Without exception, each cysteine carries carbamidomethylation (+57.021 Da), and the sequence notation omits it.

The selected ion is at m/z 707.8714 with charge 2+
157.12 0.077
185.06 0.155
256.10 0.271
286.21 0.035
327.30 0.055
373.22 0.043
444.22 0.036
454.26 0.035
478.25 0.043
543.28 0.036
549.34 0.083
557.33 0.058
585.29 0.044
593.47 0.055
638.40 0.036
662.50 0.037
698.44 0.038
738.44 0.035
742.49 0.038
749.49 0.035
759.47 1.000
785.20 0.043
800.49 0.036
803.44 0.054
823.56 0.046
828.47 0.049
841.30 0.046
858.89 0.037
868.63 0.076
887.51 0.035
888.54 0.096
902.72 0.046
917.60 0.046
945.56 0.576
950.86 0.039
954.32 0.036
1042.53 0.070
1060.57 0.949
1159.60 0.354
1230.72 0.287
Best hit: ALAVDGEPIAAMTR - 99%
Chemical formula: C60H103N17O20S
Mass error: -0.2 ppm
Explained intensity: 78%
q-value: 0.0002
Observed mass: 1413.728 Da
Residues the ladder does not order: A1-L2, A11-R14
Fragment assignments:
478.25  y4
549.34  y5
662.50  y6
759.47  y7
888.54  y8
945.56  y9
1060.57  y10
1159.60  y11
1230.72  y12
185.06  b2
256.10  b3
742.49  y7-NH3
1042.53  y10-H2O
638.40  b7-H2O
327.30  a4

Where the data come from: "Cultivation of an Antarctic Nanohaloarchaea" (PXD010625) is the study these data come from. Sample details: run type: fraction series; organism: Candidatus Nanohaloarchaeum antarcticus with Halorubrum lacusprofundi (enrichment co-culture); material: cells (whole cell protein extract); extract: SDS-PAGE gel slice, in-gel trypsin digest; fraction: gel slice below 52 kDa. Proteins were subjected to digestion with trypsin. Data were collected on Orbitrap Fusion Lumos. Expect fragment mass errors of up to 0.5 m/z.